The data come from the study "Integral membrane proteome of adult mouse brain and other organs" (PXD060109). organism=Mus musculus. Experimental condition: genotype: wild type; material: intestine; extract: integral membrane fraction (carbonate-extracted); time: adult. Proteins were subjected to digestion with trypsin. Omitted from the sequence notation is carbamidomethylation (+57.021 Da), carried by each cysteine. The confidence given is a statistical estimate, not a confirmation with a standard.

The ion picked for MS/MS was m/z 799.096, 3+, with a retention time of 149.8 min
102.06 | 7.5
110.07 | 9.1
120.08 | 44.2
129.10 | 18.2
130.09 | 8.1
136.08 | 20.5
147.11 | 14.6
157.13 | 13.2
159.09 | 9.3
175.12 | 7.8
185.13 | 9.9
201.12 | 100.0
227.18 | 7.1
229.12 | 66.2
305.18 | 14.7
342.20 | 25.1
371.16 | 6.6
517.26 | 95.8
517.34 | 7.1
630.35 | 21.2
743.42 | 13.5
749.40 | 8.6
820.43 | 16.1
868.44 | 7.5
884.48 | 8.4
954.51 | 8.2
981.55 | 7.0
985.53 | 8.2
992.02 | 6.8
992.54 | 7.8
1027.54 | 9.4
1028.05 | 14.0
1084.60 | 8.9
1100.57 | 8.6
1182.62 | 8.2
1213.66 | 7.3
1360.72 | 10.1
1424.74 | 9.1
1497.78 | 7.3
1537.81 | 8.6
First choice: DILATN(+0.98)GVIHFIDELLIPDSAK
Est. probability: 75%
Neutral mass: 2394.266 Da
Fragment assignments: 102.06 is Imm-E, 110.07 is Imm-H, 120.08 is Imm-F, 129.10 is y1-H2O, 130.09 is y1-NH3, 147.11 is y1, 157.13 is int. LA-CO, 185.13 is int. LA, 201.12 is a2, 227.18 is int. IL, 229.12 is b2, 305.18 is y3, 342.20 is b3, 371.16 is int. PDSA, 517.26 is y5, 630.35 is y6, 743.42 is y7, 749.40 is y13 2+, 992.02 is y18 2+, 1027.54 is y19 2+, 1028.05 is y19 2+ iso1, 1100.57 is y10, 1182.62 is b11, 1213.66 is y11, 1360.72 is y12, 1497.78 is y13